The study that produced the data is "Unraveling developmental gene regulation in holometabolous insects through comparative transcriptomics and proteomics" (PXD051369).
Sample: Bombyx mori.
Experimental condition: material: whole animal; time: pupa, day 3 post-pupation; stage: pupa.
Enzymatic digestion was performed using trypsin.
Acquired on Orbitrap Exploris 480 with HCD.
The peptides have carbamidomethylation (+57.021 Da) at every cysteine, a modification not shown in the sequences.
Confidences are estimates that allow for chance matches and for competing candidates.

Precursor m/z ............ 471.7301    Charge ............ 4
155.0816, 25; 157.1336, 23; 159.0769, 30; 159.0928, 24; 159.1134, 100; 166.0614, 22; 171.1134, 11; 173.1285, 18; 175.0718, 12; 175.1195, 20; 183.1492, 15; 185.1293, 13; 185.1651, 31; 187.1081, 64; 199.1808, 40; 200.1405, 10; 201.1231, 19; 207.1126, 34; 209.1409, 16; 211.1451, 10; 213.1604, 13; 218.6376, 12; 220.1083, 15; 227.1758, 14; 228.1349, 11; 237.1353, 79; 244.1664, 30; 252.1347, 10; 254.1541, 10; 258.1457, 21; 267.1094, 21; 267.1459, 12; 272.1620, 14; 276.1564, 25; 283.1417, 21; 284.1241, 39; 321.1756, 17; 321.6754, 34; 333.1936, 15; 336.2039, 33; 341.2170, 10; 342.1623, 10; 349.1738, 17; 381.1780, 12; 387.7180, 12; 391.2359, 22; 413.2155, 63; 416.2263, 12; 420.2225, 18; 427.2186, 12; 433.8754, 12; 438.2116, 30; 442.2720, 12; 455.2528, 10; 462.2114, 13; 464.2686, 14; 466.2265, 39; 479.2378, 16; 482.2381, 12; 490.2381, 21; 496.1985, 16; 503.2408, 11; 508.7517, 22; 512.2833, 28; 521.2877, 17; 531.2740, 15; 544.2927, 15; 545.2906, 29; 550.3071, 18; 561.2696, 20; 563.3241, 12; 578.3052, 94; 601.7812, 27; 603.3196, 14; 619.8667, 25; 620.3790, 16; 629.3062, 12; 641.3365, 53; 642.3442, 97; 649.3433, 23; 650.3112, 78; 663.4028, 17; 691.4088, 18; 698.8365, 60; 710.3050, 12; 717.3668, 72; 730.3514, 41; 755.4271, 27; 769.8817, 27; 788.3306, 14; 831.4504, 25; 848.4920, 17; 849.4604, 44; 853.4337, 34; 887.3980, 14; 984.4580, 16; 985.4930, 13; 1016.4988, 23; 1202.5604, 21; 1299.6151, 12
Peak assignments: -
Peptide matches: no confident match